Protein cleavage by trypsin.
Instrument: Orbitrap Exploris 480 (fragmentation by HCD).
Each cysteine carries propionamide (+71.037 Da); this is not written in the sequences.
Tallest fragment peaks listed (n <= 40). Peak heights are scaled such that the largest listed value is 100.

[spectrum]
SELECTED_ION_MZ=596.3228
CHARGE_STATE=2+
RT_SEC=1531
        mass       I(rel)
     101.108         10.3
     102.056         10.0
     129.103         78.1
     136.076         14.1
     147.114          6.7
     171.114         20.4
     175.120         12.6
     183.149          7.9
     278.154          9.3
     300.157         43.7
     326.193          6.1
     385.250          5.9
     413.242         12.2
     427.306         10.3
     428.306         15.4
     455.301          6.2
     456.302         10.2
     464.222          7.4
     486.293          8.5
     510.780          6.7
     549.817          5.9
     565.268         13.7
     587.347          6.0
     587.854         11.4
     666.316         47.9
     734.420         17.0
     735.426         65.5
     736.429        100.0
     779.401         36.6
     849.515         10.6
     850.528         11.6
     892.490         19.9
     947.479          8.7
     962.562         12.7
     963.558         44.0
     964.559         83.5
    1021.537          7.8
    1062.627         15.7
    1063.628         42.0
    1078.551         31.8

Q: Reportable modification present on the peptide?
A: No, nothing to report.

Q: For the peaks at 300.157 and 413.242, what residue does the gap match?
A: The distance between the peaks is 113.085, which fits the residue mass of leucine or isoleucine (L/I), 113.084.

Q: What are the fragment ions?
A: 147.114 -> y1 +K, 278.154 -> y2 +M, 464.222 -> y4 +GE, 565.268 -> y5 +T, 666.316 -> y6 +T, 779.401 -> y7 +I, 892.490 -> y8 +L, 1021.537 -> y9 +E, 1078.551 -> y10 +G, 171.114 -> b2 +IG, 300.157 -> b3 +E, 413.242 -> b4 +L, 129.103 -> y1-H2O, 385.250 -> a4, 101.108 -> imm. K, 102.056 -> imm. E

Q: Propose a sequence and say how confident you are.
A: IGELITTGEMK (prob. 99%)

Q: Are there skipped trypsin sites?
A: No.

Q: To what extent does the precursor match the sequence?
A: Since the calculated m/z is 596.3181, the error works out to +7.9 ppm.